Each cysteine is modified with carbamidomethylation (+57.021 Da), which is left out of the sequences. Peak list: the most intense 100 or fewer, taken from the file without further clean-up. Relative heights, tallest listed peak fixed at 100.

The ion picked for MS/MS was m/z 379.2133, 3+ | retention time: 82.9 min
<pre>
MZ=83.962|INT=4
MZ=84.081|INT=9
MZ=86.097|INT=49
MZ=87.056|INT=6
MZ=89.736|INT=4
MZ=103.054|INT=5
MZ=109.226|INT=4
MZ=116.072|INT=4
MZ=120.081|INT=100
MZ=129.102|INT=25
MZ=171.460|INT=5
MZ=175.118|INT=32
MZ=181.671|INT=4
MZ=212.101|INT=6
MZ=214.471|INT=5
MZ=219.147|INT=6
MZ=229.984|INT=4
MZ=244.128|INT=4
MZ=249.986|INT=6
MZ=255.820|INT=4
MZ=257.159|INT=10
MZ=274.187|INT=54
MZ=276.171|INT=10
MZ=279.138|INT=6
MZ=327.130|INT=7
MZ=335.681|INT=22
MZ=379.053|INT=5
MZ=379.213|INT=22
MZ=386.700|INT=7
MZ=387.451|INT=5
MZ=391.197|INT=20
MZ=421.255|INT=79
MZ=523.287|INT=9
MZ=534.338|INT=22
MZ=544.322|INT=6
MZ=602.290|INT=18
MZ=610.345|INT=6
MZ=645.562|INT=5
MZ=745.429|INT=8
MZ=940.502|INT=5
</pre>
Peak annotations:
y1 +R: 175.118
y2 +V: 274.187
y3 +F: 421.255
y4 +L: 534.338
y6 +PN: 745.429
b2 +FK: 276.171
b3 +D: 391.197
b5 +PN: 602.290
y2-17: 257.159
parent^3+: 379.213
internal-PN: 212.101
internal-KD: 244.128
internal-DPN: 327.130
immonium K-17: 84.081
immonium L/I: 86.097
immonium N: 87.056
immonium F: 120.081
Top candidate: FKDPNLFVR - very strong
PTMs: none
Formula: C54H82N14O13
Matched intensity: 74%
Bonds covered: 6 of 8
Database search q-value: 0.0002
Observed mass: 1134.618 Da

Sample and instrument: The study covers Leishmania tarentolae and Trypanosoma cruzi cruzi. Cryo-EM study of mitoribosomes purified from the kinetoplastid parasites Leishmania tarentolae and Trypanosoma cruzi. Proteomics of the purified mitoribosome samples identifies their protein composition. The two species are analysed separately, without a treatment comparison. Enzyme used for proteolysis: trypsin. Acquisition was done on Q Exactive.